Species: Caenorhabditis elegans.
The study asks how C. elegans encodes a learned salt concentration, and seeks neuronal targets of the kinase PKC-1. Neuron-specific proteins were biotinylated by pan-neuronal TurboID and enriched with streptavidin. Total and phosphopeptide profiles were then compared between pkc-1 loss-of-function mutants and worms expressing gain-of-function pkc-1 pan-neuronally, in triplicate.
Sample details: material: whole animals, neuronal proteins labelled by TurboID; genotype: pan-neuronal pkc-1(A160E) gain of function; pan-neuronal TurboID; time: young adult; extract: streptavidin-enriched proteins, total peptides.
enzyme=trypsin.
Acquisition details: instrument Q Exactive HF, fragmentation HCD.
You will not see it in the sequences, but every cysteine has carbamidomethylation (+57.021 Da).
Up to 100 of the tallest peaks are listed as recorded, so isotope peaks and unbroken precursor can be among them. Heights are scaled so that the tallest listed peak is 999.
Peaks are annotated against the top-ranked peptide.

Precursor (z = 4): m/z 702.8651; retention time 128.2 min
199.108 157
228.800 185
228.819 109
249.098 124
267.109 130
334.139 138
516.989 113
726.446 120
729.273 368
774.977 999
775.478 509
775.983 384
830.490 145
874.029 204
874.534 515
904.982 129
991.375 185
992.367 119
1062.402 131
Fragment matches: 726.446: y13^2+, 774.977: y14^2+, 516.989: y14^3+, 874.029: y16^2+, 267.109: b2, 729.273: b6, 991.375: b8, 1062.402: b9, 249.098: b2-H2O, 199.108: int PT, 334.139: int AFD, 775.478: y14^2+ 13C, 775.983: y14^2+ 13C2
Proposed peptide: EHMMEAFDAPTPLVEVRPLQLASVK
Confidence: fairly confident
Mods: none | Elemental formula: C125H202N32O37S2 | Mass error: -1.3 ppm | Matched intensity: 75% | Bond coverage: 6 of 24 | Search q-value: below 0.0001 | Protein match: Acetylcholine receptor subunit alpha-type des-2 (des-2, O76554) | Position in protein: 365-389 | Species: Caenorhabditis elegans | Observed mass: 2807.431 Da | Order not fixed by the main ion series: E1-H2, M3-A6, F7-D8, P10-T11, L13-K25